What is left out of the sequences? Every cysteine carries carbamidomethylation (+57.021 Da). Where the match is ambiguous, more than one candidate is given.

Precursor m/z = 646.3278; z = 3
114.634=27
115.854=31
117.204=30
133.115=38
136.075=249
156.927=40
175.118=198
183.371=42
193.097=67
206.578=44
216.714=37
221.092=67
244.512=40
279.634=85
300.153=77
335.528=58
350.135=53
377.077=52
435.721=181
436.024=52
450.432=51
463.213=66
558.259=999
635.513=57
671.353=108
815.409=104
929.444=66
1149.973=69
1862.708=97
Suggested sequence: YGELIVLGYNGSLPNGDR [0.90]
Mods: none
Error: -3.9 ppm
Neutral mass: 1935.962 Da
Interpreted peaks: 175.118 is y1, 558.259 is y5, 279.634 is y5 2+, 671.353 is y6, 815.409 is y8, 929.444 is y9, 221.092 is b2, 350.135 is b3, 463.213 is b4, 193.097 is a2, 300.153 is GEL internal, 136.075 is Y immonium

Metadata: Organism(s): Homo sapiens. Proteolysis was carried out with trypsin. Precursor fragmentation: HCD.